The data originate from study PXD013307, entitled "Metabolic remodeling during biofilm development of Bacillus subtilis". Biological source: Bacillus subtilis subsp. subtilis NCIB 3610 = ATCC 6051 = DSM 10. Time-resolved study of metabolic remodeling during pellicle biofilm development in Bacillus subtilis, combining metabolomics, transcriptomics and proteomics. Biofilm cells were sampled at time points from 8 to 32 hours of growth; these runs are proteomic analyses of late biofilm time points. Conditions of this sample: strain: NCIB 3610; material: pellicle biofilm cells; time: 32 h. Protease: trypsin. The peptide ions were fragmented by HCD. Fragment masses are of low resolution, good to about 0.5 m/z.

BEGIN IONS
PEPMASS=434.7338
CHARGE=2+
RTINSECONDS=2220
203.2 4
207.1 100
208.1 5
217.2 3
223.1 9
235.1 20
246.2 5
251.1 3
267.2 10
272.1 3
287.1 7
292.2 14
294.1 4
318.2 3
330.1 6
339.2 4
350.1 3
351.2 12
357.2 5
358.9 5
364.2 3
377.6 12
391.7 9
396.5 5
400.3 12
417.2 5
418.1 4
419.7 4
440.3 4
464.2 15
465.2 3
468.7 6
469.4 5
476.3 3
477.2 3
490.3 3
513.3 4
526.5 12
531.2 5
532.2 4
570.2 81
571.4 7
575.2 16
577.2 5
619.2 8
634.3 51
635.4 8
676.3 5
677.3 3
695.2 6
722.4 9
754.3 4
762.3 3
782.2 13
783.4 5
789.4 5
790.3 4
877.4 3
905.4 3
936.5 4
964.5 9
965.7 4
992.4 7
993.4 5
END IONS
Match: SFGLLGM[Oxidation]K (0.99)
Formula: C39H65N9O11S
Intensity explained: 44%
Cleavages seen: 7 of 7
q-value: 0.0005
Protein: Signal transduction histidine-protein kinase/phosphatase DegS (degS, P13799)
Organism: Bacillus subtilis
Order not shown by the fragments: none
Ion assignments:
ion	m/z
y2+	294.1
y3+	351.2
y4+	464.2
y6+	634.3
y7++	391.7
b2+	235.1
b3+	292.2
b6+	575.2
b7+	722.4
b2-H2O+	217.2
a2+	207.1
a5+	490.3
y4+ 13C	465.2
y6+ 13C	635.4